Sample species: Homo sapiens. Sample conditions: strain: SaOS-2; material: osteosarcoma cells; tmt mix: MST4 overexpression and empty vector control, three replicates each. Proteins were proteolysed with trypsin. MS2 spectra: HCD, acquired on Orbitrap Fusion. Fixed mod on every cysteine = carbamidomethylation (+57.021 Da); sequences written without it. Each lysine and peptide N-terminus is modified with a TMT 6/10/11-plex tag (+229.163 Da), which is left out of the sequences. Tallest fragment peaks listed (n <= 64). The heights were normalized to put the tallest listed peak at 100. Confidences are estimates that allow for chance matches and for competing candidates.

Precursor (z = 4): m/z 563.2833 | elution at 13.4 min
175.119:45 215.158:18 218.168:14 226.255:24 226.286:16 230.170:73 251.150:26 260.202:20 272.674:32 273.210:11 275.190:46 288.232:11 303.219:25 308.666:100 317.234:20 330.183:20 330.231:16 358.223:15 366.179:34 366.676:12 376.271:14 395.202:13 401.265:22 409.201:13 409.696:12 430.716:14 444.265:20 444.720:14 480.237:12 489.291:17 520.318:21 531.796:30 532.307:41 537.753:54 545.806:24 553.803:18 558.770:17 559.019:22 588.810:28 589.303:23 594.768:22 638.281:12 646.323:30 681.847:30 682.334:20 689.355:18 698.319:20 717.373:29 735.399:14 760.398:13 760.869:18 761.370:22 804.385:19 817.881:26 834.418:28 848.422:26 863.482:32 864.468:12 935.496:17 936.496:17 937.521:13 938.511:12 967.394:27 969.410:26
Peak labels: {"308.666": "b3(2+)", "230.170": "intact tag", "537.753": "b8(2+)", "175.119": "y1", "646.323": "y9(2+)", "531.796": "y7(2+)", "681.847": "y10(2+)", "717.373": "y11(2+)", "588.810": "y8(2+)", "251.150": "b2(2+)", "761.370": "y12(2+) isotope", "594.768": "b9(2+)", "559.019": "precursor-NH3(4+)", "760.869": "y12(2+)", "558.770": "precursor-H2O(4+)", "444.720": "b6(2+)", "409.201": "b5(2+)", "638.281": "b10(2+)", "480.237": "b7(2+)"}
Possible peptides:
  RDDNSAAN(+0.98)NSANEKER | 95%
Modifications: deamidation on N8
Monoisotopic mass: 2249.1038 Da
Share of listed intensity explained: 39%
Backbone bonds with an ion: 10 of 15
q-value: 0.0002
Protein match: Eukaryotic translation initiation factor 4 gamma 2 (EIF4G2, P78344)
Residues: 58-73
Taxon: Homo sapiens
Neutral mass: 2249.104 Da
Residues the ladder does not order: R1-D2, A11-E15